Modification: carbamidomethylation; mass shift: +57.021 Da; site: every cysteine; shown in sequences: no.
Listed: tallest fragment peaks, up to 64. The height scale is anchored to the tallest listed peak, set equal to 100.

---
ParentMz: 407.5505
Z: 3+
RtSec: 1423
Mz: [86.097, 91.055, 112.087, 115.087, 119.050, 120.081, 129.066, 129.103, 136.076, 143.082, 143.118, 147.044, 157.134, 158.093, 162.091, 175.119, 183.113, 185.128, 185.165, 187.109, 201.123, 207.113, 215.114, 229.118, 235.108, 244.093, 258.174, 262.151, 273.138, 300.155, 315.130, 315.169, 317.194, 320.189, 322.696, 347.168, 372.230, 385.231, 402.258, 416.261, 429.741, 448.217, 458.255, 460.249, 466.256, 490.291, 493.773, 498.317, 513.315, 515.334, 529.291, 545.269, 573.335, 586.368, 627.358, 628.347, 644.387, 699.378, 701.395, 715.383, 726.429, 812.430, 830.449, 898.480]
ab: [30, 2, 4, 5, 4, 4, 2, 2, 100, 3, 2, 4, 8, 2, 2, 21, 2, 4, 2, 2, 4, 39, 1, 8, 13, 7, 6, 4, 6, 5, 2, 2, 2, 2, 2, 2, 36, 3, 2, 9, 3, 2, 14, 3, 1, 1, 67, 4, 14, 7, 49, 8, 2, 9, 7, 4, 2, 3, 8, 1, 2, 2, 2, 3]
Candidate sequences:
- YAAGDVELARR 99%
Modifications: none
Chemical formula: C52H85N17O17
Calculated monoisotopic mass: 1219.6309 Da
Mass error: -1.0 ppm
Share of listed intensity explained: 76%
Bond coverage: 9 of 10
From protein: Acyl-CoA dehydrogenase (FRAAL3976, Q0RIP9)
Position in protein: 650-660
Organism: Frankia alni
Observed mass: 1219.630 Da
Assignments: 175.119 y1 +R; 402.258 y3 +AR; 258.174 y4^2+ +L; 644.387 y5 +E; 322.696 y5^2+; 372.230 y6^2+ +V; 429.741 y7^2+ +D; 458.255 y8^2+ +G; 493.773 y9^2+ +A; 529.291 y10^2+ +A; 235.108 b2 +YA; 158.093 y1-NH3; 385.231 y3-NH3; 498.317 y4-NH3; 627.358 y5-NH3; 726.429 y6-NH3; 898.480 y8-NH3; 207.113 a2; 115.087 internal AA-CO; 129.066 internal AG; 143.082 internal AA; 201.123 internal VE-CO; 229.118 internal VE; 244.093 internal AGD; 315.130 internal AAGD; 86.097 immonium L/I; 112.087 immonium R-NH3; 136.076 immonium Y
Further peaks fit a co-eluting peptide: LADPQLR/2 at m/z 406.73, with 185.128 b2; 300.155 b3; 416.261 y3; 513.315 y4; 699.378 y6

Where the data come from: The sample was sourced from Frankia alni ACN14a. Proteins were proteolysed with trypsin. Mass spectrometer: Q Exactive.